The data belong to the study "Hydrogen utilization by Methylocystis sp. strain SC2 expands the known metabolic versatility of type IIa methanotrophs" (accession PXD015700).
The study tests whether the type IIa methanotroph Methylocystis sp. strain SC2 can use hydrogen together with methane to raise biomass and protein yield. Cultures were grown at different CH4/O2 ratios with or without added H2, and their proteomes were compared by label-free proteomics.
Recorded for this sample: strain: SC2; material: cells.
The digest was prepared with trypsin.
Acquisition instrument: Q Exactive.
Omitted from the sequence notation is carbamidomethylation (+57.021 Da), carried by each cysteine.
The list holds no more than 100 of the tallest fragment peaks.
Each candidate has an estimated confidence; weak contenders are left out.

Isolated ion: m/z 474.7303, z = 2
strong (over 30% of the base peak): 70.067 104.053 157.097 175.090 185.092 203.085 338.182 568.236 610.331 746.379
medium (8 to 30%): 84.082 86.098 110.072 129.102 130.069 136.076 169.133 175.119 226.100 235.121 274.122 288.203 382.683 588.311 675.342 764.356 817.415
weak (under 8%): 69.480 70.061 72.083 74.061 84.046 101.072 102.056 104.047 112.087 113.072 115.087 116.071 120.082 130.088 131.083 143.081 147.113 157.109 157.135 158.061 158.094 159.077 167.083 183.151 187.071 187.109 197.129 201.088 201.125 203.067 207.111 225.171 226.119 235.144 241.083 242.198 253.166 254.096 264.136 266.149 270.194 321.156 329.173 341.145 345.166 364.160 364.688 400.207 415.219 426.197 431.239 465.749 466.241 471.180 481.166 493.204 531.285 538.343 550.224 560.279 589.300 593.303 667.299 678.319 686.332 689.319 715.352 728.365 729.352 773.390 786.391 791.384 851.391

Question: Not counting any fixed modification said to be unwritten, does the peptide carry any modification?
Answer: No, none to report.

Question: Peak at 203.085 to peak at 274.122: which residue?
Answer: gap=71.037; residue=alanine (A); residue mass=71.037

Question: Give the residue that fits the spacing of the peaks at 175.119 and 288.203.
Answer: Difference 113.084, in line with leucine or isoleucine (L/I) (residue mass 113.084).

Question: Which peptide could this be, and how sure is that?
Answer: MAASGQDLR
Probability correct: 99%

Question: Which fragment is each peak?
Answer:
86.10  imm. L/I
101.07  imm. Q
104.05  imm. M
112.09  imm. R-NH3
157.11  y_1-H2O
158.09  y_1-NH3
175.09  a_2
175.12  y_1
203.09  b_2
266.15  y_4++
270.19  y_2-H2O
274.12  b_3
288.20  y_2
329.17  y_6-H2O++
364.69  y_7-H2O++
400.21  y_8-H2O++
531.29  y_4
588.31  y_5
675.34  y_6
728.37  y_7-H2O
729.35  y_7-NH3
746.38  y_7
817.42  y_8